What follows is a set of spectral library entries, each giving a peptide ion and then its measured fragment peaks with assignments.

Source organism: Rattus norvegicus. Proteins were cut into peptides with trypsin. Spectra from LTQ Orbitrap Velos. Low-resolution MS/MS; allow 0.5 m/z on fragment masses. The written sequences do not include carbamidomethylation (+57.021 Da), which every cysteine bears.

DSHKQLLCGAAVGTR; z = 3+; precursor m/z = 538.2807
218.04	11	?
242.10	19	?
281.10	11	?
301.17	28	?
304.11	16	?
333.20	20	y3
371.17	13	?
387.28	17	?
402.48	15	?
412.03	55	b7(2+)
412.72	11	?
425.86	38	?
429.76	12	?
431.42	11	?
432.38	27	y4
435.00	25	?
439.36	13	?
441.56	13	?
443.25	29	?
444.06	16	?
447.43	10	?
455.19	10	?
458.52	21	?
460.34	16	?
467.94	15	?
471.27	66	y13(3+)
474.12	11	?
477.69	10	?
482.05	17	?
487.78	10	?
491.82	59	b8(2+)
502.36	12	?
503.37	54	y5
504.34	27	?
506.15	15	?
506.78	13	?
508.22	27	?
510.46	13	?
513.93	13	?
517.06	36	?
520.52	32	b9(2+)
521.41	35	?
526.81	15	?
527.54	34	?
529.08	100	?
529.92	26	?
548.30	17	?
555.99	9	b10(2+)
573.57	10	y11(2+)
574.41	18	y6
591.36	53	b11(2+)
593.34	11	?
598.67	22	?
605.36	9	?
610.36	16	?
612.45	19	?
618.78	12	?
622.39	18	?
623.33	61	?
624.92	17	?
631.60	18	y7
632.32	39	?
634.05	47	?
636.61	23	?
637.84	44	y12(2+)
638.94	12	?
641.25	44	b12(2+)
644.70	12	?
651.56	13	?
657.24	69	?
662.96	14	?
673.77	16	?
675.62	17	?
681.76	17	?
690.08	15	?
691.36	13	?
698.55	12	?
699.29	14	?
702.43	10	?
704.51	10	?
705.67	10	?
706.93	10	?
709.52	28	b6
712.22	12	?
714.17	22	?
718.50	17	?
719.75	13	?
734.49	10	?
739.20	18	?
743.56	40	?
781.53	12	?
791.49	24	y8
792.32	14	y8 13C
816.45	12	?
822.57	31	b7
833.65	18	?
834.49	38	?
870.33	10	?
939.48	12	?
940.98	10	?
Certainty: very high

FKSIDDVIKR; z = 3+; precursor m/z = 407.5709
129.03	6	?
157.14	2	?
173.14	2	?
175.02	3	?
185.06	3	?
197.04	11	?
199.16	2	?
208.67	2	?
213.97	2	?
258.33	2	?
259.10	4	?
262.02	3	?
276.16	6	b2
277.14	2	?
286.28	3	?
287.28	4	?
291.15	2	?
303.29	3	y2
307.26	1	?
310.18	4	?
311.09	2	?
315.75	12	y5(2+)
322.02	1	?
335.14	1	?
337.18	1	?
338.23	2	?
341.19	3	?
345.01	3	?
347.18	5	?
349.06	5	?
350.13	2	?
354.23	2	?
358.54	2	?
363.26	2	?
364.60	3	?
369.35	4	?
370.15	3	?
371.19	2	?
373.26	11	y6(2+)
377.27	1	?
379.27	2	?
380.20	3	?
380.82	3	?
384.53	1	?
385.62	2	?
389.52	22	?
390.24	11	?
392.44	3	?
395.00	5	?
396.08	7	?
398.24	100	y3-H2O
399.28	8	?
401.54	7	?
416.28	4	y3
420.24	2	?
422.30	1	?
430.16	5	?
434.03	4	?
453.80	2	?
458.29	1	?
461.39	4	?
464.08	6	?
464.73	2	?
473.43	83	y8(2+)
474.15	3	?
476.80	1	?
485.31	2	?
486.21	4	?
487.35	3	?
488.71	2	?
491.65	3	?
493.70	4	?
494.56	3	?
496.29	3	?
499.20	6	?
508.15	2	?
512.82	2	?
514.74	4	?
528.94	3	?
531.24	3	?
537.26	4	?
538.82	2	?
546.11	1	?
551.81	2	?
553.40	2	?
554.38	4	?
555.32	2	?
559.36	2	?
571.26	3	?
572.31	2	?
573.41	2	?
586.45	1	?
591.29	2	?
592.35	3	?
602.53	3	?
614.71	1	?
622.29	2	?
630.65	2	?
654.33	2	?
706.43	8	b6
Certainty: very high